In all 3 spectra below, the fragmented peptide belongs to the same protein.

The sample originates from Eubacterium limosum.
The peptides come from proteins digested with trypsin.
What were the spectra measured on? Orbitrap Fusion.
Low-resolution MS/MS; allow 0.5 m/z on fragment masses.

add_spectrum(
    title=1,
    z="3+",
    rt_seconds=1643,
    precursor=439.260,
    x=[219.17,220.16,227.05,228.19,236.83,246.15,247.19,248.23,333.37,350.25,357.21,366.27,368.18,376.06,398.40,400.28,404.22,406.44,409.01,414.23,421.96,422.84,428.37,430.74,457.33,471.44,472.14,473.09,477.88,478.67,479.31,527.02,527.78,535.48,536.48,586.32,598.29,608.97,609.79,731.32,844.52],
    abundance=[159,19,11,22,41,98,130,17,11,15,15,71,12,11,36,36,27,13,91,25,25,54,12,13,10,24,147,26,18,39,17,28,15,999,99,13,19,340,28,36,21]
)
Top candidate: VFLKENLPEVK
Conf.: confident, 99%
Annotation: {"219.17": "a2", "228.19": "y2-H2O", "236.83": "y4++", "246.15": "y2", "247.19": "b2", "366.27": "b6++", "422.84": "b7++", "472.14": "y4", "473.09": "y4 iso1", "478.67": "y8++", "535.48": "y9++", "608.97": "y10++", "731.32": "b6", "844.52": "b7"}

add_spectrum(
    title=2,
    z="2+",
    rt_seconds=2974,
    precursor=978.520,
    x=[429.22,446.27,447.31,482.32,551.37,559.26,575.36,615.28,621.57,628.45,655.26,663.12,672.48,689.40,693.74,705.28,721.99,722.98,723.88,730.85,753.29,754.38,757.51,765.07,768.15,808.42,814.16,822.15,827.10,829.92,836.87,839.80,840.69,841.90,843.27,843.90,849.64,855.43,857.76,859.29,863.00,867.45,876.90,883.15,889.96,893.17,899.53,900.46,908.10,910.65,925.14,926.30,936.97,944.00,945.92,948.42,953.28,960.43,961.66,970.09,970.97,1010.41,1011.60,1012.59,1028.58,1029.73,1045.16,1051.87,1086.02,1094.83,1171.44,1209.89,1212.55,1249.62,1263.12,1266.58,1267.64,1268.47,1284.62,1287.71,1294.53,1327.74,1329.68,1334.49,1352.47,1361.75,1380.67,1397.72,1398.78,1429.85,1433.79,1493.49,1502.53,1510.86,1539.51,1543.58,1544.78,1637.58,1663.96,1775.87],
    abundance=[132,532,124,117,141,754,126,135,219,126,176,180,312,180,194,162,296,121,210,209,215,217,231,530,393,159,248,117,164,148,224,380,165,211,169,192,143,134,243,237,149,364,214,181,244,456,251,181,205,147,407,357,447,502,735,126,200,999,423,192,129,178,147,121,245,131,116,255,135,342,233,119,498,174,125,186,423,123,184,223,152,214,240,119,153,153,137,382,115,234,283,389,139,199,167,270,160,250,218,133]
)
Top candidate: ELGLSEDALENLIINNAK
Conf.: confident, 99%
Annotation: {"429.22": "y4-NH3", "446.27": "y4", "447.31": "y4 iso1", "482.32": "b5-H2O", "559.26": "y5", "672.48": "y6", "899.53": "y8", "900.46": "y8 iso1", "1028.58": "y9", "1029.73": "y9 iso1", "1171.44": "b11", "1212.55": "y11", "1266.58": "b12-H2O", "1267.64": "b12-NH3", "1268.47": "b12-NH3 iso1", "1284.62": "b12", "1327.74": "y12", "1380.67": "b13-NH3", "1397.72": "b13", "1398.78": "b13 iso1", "1510.86": "b14"}

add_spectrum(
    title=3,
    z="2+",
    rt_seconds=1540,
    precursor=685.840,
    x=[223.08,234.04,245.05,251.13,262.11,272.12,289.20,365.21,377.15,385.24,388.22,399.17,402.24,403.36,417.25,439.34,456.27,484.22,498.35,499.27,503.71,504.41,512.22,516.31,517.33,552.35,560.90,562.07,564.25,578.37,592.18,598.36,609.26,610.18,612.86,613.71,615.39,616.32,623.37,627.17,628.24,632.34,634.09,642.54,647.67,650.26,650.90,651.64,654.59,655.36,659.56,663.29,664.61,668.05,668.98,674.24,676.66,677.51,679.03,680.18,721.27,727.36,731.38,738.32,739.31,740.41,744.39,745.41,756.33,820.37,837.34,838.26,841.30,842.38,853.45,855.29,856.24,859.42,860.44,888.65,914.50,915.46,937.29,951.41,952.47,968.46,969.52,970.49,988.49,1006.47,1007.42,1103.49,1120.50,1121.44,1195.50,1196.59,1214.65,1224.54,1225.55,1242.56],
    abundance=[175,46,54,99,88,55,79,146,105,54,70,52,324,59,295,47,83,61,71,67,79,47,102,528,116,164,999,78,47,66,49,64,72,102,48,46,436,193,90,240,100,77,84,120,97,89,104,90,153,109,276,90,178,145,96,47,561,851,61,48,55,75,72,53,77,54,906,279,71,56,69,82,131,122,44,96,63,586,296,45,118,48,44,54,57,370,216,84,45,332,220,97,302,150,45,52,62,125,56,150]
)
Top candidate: SYNFDEVVNRK
Conf.: confident, 99%
Annotation: {"223.08": "a2", "251.13": "b2", "365.21": "b3", "399.17": "y3-H2O", "417.25": "y3", "484.22": "a4", "498.35": "y4-H2O", "503.71": "y8++", "512.22": "b4", "516.31": "y4", "517.33": "y4 iso1", "560.90": "y9++", "598.36": "y5-NH3", "609.26": "b5-H2O", "610.18": "b5-NH3", "615.39": "y5", "616.32": "y5 iso1", "627.17": "b5", "628.24": "b5 iso1", "642.54": "y10++", "676.66": "p-H2O++", "727.36": "y6-NH3", "738.32": "b6-H2O", "739.31": "b6-NH3", "744.39": "y6", "745.41": "y6 iso1", "756.33": "b6", "837.34": "b7-H2O", "838.26": "b7-NH3", "855.29": "b7", "856.24": "b7 iso1", "859.42": "y7", "860.44": "y7 iso1", "937.29": "b8-NH3", "988.49": "y8-H2O", "1006.47": "y8", "1007.42": "y8 iso1", "1103.49": "y9-NH3", "1120.50": "y9", "1121.44": "y9 iso1", "1224.54": "b10", "1225.55": "b10 iso1"}

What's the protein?
cysteine-S-conjugate beta-lyase (B2M23_08260, A0AAC9W309).

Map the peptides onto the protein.
SYNFDEVVNRK (2-12), VFLKENLPEVK (306-316), ELGLSEDALENLIINNAK (332-349).

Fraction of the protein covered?
The protein has 391 residues and they cover 40 of them (10%).